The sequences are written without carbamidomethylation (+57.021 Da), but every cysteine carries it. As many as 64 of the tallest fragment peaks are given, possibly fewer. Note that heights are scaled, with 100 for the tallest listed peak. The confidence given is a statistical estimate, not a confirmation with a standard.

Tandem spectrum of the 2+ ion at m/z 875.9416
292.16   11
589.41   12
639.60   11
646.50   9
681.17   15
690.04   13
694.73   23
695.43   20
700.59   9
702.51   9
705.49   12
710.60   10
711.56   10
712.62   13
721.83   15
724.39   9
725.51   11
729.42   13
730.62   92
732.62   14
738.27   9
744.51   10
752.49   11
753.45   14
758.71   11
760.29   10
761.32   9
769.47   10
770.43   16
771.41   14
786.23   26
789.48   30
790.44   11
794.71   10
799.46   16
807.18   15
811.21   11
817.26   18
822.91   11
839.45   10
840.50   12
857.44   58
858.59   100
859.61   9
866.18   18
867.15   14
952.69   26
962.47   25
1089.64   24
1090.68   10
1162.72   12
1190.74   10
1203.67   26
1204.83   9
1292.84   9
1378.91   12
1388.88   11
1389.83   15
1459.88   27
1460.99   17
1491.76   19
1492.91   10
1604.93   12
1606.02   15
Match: YQAGGANHYSISELLK
Reliability: 0.99
Other contenders: none close
Modifications: none; Monoisotopic mass: 1749.8686 Da; Precursor mass error: +0.0 ppm; Backbone bonds with an ion: 12 of 15; Organism: Bacillus subtilis; Observed mass: 1749.869 Da; Stretches of unproven order: G4-A6, S12-E13
Peak assignments: b2 292.16; y5 589.41; b13(2+) 690.04; y6 702.51; y14(2+) 730.62; y7 789.48; y7+i 790.44; y15(2+) 794.71; b8 799.46; y8 952.69; b9 962.47; y9 1089.64; y9+i 1090.68; b11 1162.72; y10 1203.67; y10+i 1204.83; y13 1388.88; y14 1459.88; y14+i 1460.99; b14 1491.76; b14+i 1492.91; b15 1604.93

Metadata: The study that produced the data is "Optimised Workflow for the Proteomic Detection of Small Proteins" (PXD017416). Sample species: Bacillus subtilis subsp. subtilis str. 168. Proteins were digested with trypsin. Acquired with CID fragmentation. Fragment tolerance: 0.5 m/z.